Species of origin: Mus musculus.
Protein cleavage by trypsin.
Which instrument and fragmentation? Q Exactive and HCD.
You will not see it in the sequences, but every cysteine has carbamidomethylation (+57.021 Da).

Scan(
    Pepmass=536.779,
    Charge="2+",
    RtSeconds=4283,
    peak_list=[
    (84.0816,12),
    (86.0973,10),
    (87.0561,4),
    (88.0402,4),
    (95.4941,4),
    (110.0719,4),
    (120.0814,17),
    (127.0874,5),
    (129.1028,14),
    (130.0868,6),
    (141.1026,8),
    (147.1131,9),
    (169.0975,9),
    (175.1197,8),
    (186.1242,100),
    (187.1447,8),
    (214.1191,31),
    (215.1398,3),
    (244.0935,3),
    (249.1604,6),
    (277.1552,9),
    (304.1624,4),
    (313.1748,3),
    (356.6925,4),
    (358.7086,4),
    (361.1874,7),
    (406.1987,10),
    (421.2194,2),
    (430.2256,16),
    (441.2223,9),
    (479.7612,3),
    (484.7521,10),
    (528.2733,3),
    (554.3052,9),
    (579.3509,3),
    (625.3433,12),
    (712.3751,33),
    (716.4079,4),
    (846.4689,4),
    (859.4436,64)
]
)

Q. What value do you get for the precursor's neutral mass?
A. The value is 1071.543 Da, the product of (m/z − 1.00728) and 2.

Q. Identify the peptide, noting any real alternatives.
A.
  NVFSALHER, confident, 99%

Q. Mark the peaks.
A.
m/z 175.1197: y1
m/z 304.1624: y2
m/z 441.2223: y3
m/z 554.3052: y4
m/z 625.3433: y5
m/z 313.1748: y5^2
m/z 712.3751: y6
m/z 356.6925: y6^2
m/z 859.4436: y7
m/z 430.2256: y7^2
m/z 479.7612: y8^2
m/z 214.1191: b2
m/z 361.1874: b3
m/z 421.2194: y7-H2O^2
m/z 87.0561: a1
m/z 186.1242: a2
m/z 528.2733: p-NH3^2
m/z 86.0973: immonium L/I
m/z 110.0719: immonium H
m/z 120.0814: immonium F

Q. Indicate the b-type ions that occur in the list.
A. b2 and b3.

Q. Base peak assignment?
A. You are looking at a2 at m/z 186.1242, which corresponds to the first 2 residues (NV), charge 1+, minus CO.

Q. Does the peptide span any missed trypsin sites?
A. No missed cleavages.

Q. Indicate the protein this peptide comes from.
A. 24-hydroxycholesterol 7-alpha-hydroxylase (Cyp39a1, Q9JKJ9), residues 113 to 121.